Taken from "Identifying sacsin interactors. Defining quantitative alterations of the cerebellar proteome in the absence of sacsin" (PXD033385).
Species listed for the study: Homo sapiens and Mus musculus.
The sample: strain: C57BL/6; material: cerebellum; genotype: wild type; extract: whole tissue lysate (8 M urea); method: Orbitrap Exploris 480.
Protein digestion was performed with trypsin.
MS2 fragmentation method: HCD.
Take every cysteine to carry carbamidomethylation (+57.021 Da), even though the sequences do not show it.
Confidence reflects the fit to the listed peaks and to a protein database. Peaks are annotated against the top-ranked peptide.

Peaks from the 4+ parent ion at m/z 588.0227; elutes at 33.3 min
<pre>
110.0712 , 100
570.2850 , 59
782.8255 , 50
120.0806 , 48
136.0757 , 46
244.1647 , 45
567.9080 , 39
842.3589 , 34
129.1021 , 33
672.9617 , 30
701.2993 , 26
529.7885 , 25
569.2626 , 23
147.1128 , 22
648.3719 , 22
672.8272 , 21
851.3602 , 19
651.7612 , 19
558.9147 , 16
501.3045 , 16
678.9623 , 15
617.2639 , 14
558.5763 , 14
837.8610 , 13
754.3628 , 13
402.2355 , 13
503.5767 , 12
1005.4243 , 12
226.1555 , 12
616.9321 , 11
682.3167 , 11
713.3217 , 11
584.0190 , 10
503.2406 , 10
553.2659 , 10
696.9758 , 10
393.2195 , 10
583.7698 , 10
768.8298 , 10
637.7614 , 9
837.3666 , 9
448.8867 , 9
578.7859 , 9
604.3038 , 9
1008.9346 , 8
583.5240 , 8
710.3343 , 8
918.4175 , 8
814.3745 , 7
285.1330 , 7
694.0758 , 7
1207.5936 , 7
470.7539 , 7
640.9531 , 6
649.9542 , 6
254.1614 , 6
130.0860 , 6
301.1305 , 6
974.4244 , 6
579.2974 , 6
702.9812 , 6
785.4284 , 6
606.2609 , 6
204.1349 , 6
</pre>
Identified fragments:
y(1)+ +K	147.1128
y(2)+ +P	244.1647
y(4)+ +SA	402.2355
y(5)+ +V	501.3045
y(6)+ +F	648.3719
y(7)+ +H	785.4284
y(7)++	393.2195
y(10)+ +CVY	1207.5936
y(10)++	604.3038
y(11)++ +H	672.8272
y(11)+++	448.8867
y(12)++ +Y	754.3628
y(12)+++	503.2406
b(2)+ +PR	254.1614
b(5)+ +AED	569.2626
b(5)++	285.1330
b(7)+ +SG	713.3217
b(8)+ +E	842.3589
b(9)+ +Y	1005.4243
b(11)++ +HC	651.7612
b(12)++ +V	701.2993
b(13)++ +Y	782.8255
b(14)++ +H	851.3602
b(14)+++	567.9080
b(15)+++ +F	616.9321
b(16)++ +V	974.4244
b(16)+++	649.9542
b(17)+++ +S	678.9623
y(1)-H2O+	129.1021
y(1)-NH3+	130.0860
y(2)-H2O+	226.1555
b(17)-H2O++	1008.9346
a(8)+	814.3745
precursor-H2O++++	583.5240
precursor-NH3++++	583.7698
int(YH)	301.1305
H immonium	110.0712
F immonium	120.0806
Y immonium	136.0757
y(12)+++ iso1	503.5767
precursor-NH3++++ iso1	584.0190
b(15)+++ iso1	617.2639
Shortlist:
1. PRAEDSGEYHCVYHFVSAPK (99%)
Elemental formula: C104H149N29O32S | Theoretical neutral mass: 2348.0644 Da | Matched intensity: 74% | Cleavages seen: 15 of 19 | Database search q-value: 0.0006 | Measured neutral mass: 2348.062 Da